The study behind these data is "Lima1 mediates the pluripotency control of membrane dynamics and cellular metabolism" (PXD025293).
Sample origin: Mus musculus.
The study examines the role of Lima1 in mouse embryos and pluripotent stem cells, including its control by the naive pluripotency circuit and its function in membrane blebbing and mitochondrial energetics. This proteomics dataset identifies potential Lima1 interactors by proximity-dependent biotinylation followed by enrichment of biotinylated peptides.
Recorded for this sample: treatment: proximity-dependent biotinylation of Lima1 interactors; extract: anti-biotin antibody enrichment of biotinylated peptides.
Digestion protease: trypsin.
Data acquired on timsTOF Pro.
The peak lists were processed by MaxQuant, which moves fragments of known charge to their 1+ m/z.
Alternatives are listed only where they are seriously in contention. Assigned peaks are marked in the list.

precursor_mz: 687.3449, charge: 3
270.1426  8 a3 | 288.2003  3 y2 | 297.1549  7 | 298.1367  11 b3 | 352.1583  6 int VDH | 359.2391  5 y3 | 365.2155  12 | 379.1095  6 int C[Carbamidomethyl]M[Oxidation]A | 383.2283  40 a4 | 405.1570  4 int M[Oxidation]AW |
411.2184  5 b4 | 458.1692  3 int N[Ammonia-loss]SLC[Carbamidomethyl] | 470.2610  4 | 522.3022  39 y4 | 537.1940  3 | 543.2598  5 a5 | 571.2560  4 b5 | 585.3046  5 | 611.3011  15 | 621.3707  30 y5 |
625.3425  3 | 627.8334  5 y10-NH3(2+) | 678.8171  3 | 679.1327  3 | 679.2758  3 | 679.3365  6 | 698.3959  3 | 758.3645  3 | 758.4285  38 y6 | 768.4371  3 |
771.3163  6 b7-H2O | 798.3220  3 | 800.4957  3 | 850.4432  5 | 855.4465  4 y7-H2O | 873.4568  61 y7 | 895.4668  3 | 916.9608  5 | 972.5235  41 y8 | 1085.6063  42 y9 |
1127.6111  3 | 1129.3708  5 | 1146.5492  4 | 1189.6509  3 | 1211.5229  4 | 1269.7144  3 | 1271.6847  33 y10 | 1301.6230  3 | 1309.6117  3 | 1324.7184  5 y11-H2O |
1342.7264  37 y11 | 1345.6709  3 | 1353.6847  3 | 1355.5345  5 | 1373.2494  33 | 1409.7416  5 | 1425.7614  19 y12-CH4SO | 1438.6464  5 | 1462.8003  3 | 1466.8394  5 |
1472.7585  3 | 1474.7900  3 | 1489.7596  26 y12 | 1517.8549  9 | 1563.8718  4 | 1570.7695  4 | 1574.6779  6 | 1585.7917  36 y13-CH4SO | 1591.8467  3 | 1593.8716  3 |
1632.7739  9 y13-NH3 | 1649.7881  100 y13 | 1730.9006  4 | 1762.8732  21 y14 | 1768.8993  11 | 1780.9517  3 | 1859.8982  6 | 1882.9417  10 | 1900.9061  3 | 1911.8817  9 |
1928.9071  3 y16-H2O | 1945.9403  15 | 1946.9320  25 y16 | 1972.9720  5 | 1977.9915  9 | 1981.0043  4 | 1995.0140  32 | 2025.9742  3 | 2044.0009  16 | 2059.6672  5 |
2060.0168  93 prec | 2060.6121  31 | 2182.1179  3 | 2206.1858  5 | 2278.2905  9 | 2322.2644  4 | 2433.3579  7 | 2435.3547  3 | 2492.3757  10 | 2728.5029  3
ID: LN[Ammonia-loss]SLC[Carbamidomethyl]M[Oxidation]AWLVDHVYAIR
ID confidence: unlikely
Close rivals: none found
Precursor neutral mass: 2059.013 Da